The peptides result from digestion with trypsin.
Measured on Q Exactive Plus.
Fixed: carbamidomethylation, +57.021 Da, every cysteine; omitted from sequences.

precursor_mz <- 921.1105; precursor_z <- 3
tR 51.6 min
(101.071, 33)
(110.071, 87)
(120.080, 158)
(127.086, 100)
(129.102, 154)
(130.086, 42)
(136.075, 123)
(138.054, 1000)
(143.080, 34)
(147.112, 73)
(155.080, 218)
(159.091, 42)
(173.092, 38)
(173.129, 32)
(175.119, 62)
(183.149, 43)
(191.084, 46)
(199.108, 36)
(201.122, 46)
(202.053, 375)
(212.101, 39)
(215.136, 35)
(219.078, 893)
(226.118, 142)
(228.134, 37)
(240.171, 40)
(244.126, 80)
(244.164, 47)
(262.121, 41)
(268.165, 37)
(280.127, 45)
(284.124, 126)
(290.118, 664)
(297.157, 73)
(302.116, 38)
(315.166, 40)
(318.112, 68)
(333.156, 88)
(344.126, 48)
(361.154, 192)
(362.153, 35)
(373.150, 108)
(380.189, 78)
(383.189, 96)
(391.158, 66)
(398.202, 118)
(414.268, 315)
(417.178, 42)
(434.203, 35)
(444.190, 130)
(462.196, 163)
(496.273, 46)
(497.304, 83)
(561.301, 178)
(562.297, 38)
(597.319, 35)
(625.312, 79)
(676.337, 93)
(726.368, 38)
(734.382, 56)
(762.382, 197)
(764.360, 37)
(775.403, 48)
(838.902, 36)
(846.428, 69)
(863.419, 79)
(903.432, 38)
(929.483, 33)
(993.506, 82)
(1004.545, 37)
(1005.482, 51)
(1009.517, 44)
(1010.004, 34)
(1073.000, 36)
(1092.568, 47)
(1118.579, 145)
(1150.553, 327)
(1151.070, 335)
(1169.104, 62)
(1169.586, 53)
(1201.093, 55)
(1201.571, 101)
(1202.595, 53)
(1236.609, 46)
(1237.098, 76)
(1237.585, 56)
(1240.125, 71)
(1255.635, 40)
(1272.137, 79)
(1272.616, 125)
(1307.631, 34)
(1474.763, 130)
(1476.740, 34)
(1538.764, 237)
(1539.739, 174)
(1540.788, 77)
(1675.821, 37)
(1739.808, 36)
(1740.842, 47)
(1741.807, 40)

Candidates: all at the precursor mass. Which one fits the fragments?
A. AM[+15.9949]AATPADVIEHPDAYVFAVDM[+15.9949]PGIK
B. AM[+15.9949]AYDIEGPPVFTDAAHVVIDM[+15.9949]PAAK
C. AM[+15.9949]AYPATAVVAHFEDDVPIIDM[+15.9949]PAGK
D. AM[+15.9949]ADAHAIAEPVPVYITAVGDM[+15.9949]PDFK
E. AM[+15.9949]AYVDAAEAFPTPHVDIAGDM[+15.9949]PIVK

A; AM[+15.9949]AATPADVIEHPDAYVFAVDM[+15.9949]PGIK.

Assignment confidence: almost certain, 99%
Assigned peaks: 219.078: b2, 290.118: b3, 1150.553: y21 2+, 414.268: y4, 1538.764: y14, 155.080: b2-CH4SO, 361.154: b4, 561.301: y5, 462.196: b5, 120.080: imm. F, 129.102: y1-H2O, 226.118: b3-CH4SO, 1474.763: y14-CH4SO, 444.190: b5-H2O, 284.124: int. PAD, 136.075: imm. Y, 398.202: b5-CH4SO, 383.189: int. PADV, 676.337: y6, 333.156: a4, 110.071: imm. H, 497.304: y5-CH4SO, 993.506: y9, 244.126: int. AAT, 1272.137: y24 2+, 380.189: int. IEH, 147.112: y1, 297.157: b4-CH4SO, 1240.125: y24-CH4SO 2+, 846.428: y8, 1201.093: y22 2+, 775.403: y7, 1092.568: y10, 191.084: a2, 496.273: int. PADVI, 1236.609: y23 2+, 130.086: y1-NH3, 262.121: a3, 1255.635: y11, 302.116: int. M[+15.9949]PG, 1675.821: y15, 268.165: int. PGI, 434.203: a5